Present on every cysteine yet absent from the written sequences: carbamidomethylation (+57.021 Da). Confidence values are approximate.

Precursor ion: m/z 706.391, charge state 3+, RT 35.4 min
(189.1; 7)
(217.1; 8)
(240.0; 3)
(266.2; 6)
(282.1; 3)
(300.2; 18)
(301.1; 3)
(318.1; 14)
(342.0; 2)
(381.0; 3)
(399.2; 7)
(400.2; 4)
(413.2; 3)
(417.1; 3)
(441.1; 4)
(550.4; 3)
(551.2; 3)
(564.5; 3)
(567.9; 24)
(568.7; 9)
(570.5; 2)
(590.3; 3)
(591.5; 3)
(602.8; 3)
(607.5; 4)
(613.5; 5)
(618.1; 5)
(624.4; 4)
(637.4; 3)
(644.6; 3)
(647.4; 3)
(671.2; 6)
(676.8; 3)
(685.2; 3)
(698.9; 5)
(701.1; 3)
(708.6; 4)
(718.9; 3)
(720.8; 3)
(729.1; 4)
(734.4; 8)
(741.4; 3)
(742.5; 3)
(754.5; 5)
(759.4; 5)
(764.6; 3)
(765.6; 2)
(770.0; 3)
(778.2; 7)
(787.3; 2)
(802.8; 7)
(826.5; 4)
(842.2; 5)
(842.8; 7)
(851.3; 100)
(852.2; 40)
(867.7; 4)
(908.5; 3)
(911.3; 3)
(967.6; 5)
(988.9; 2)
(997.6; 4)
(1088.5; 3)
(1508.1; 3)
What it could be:
1. SETVPPAPAASAAPEKPLAGKK	fairly confident, 90%
Modifications: none; Molecular formula: C94H157N25O30; Share of listed intensity explained: 45%; Protein match: Histone H1.1 (H1-1, Q02539); Location: 2-23; Organism: Homo sapiens; Precursor neutral mass: 2116.151 Da; Order not shown by the fragments: S1-E2, P5-A13, P17-K22
Peaks accounted for:
613.5: y6
741.4: y7
967.6: y9
851.3: y18^2+
567.9: y18^3+
217.1: b2
318.1: b3
417.1: b4
624.4: b14^2+
300.2: b3-18
399.2: b4-18
189.1: a2

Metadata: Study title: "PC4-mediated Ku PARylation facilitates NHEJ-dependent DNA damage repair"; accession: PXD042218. The sample derives from Homo sapiens. Recorded for this sample: strain: Huh7; material: cell lysate; treatment: immunoprecipitation with anti-PC4 antibody; extract: anti-PC4 immunoprecipitate. The protease used was trypsin. Fragmentation: HCD; instrument: Orbitrap Fusion. Fragment masses are of low resolution, good to about 0.5 m/z.